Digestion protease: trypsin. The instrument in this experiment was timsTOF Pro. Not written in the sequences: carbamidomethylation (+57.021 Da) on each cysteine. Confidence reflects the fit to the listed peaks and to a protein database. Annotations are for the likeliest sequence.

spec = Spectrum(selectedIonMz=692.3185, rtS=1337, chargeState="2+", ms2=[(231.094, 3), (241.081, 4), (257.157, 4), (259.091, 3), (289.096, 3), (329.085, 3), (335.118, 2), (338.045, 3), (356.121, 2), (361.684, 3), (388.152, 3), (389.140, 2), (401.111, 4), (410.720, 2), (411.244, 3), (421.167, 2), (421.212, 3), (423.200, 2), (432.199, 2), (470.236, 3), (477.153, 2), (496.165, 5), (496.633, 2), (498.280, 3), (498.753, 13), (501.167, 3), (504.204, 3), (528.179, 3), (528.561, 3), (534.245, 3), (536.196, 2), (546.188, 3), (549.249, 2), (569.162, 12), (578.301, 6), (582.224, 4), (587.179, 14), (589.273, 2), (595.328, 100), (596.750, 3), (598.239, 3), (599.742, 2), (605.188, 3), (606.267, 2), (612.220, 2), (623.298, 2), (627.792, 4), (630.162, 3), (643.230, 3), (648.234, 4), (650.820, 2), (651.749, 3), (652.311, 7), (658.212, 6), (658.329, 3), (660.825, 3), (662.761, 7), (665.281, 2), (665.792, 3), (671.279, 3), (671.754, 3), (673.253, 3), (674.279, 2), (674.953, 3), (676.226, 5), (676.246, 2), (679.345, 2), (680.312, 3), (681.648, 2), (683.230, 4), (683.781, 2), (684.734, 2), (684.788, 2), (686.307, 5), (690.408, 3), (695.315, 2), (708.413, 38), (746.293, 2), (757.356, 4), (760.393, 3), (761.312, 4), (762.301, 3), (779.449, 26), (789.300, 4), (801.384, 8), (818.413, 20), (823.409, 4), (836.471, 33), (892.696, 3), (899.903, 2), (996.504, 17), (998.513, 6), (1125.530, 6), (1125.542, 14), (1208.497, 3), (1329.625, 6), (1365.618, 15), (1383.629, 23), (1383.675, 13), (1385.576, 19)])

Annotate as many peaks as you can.
y3: 411.24
y4: 498.28
y5: 595.33
y6: 708.41
y7: 779.45
y8: 836.47
y9: 996.50
y9++: 498.75
y10: 1125.54
y11++: 627.79
b2: 259.09
b5: 605.19
b6: 676.23
b7: 789.30
y5-NH3: 578.30
y6-H2O: 690.41
b2-H2O: 241.08
b5-H2O: 587.18
b6-H2O: 658.21
a2: 231.09
a7: 761.31
precursor: 1383.63
int. CGA: 289.10

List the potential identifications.
EEECGALPSVHR
Confidence in the match: 99%

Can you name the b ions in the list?
b2, b5, b6 and b7.

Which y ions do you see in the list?
y3, y4, y5, y6, y7, y8, y9, y10 and y11.

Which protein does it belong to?
Sushi domain-containing protein (A0A8C2FD98, Cyprinus carpio), residues 471 to 482; the same sequence is also encoded elsewhere (other genes: 2).

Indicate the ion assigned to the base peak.
mz=595.328; ion=y5; description=the last 5 residues (PSVHR), charge 1+